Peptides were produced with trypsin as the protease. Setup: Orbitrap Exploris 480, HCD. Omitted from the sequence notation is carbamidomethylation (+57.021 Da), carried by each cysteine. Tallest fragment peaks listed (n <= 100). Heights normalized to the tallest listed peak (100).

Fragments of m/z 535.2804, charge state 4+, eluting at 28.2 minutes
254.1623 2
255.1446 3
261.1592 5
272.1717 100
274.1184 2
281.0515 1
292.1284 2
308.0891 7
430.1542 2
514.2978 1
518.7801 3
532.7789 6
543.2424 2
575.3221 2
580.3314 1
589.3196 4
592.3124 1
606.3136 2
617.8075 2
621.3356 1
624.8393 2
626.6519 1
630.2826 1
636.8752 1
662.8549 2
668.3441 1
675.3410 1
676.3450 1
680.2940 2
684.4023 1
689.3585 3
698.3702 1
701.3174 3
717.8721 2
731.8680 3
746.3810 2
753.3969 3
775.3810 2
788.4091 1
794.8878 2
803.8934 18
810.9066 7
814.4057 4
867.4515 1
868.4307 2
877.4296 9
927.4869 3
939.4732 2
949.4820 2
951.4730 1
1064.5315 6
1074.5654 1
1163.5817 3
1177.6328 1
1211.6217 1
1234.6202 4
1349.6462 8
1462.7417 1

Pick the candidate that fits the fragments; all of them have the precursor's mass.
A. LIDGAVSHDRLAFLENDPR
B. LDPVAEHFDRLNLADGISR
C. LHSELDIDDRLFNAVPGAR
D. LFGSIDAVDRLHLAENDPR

Candidate D.

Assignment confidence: almost certain, 99%
Fragment assignments:
y2-H2O+	254.16
y2-NH3+	255.14
b2+	261.16
y2+	272.17
internal FGS-H2O	274.12
internal FGS	292.13
internal AEND	430.15
y9++	532.78
y17+++	626.65
y5+	630.28
b12++	662.85
y11++	668.34
y6+	701.32
y12++	717.87
y13++	753.40
y14++	810.91
y7+	814.41
y15++	867.45
y17++	939.47
y8+	951.47
y9+	1064.53
b10+	1074.57